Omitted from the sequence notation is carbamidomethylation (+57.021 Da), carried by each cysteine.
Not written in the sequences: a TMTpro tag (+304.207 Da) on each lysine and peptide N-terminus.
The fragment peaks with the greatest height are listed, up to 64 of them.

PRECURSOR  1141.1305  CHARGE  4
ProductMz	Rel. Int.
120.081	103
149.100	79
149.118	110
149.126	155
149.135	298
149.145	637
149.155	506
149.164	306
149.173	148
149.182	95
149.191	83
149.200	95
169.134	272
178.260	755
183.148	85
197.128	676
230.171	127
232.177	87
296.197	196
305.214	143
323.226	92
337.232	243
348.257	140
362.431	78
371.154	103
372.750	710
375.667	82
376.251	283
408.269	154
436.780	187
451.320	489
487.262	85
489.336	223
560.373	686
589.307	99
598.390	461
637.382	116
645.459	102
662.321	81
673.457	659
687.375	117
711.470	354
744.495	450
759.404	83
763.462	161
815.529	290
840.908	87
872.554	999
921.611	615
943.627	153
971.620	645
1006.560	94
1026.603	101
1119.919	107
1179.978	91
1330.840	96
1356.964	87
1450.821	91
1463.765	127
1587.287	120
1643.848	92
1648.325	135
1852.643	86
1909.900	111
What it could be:
  AIAIAAGVPVVPGTDSPISSLHEAHEFSNTYGFPIIFK - fairly high
Mods: only the fixed ones
Monoisotopic mass: 4560.4554 Da
Explained intensity: 53%
Backbone bonds with an ion: 13 of 37
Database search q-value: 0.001
Neutral mass: 4560.493 Da
Annotation: [(120.081, "immonium F"), (169.134, "int(VP-CO)"), (197.128, "int(VP)"), (296.197, "int(VPV)"), (305.214, "intact tag"), (348.257, "a1"), (371.154, "int(PGTD)"), (376.251, "b1"), (451.320, "y1"), (489.336, "b2"), (560.373, "b3"), (598.390, "y2"), (645.459, "a4"), (673.457, "b4"), (711.470, "y3"), (744.495, "b5"), (815.529, "b6"), (872.554, "b7"), (921.611, "y5"), (943.627, "a8"), (971.620, "b8"), (1648.325, "y27++")]

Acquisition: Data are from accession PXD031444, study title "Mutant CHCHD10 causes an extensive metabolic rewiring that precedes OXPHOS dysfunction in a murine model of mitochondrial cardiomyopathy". Species sampled: Mus musculus. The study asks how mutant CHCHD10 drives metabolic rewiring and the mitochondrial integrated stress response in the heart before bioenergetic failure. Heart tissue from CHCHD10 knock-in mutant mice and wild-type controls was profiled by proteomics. Experimental condition: material: heart. Digestion: trypsin. Data were collected with HCD fragmentation on Orbitrap Fusion Lumos.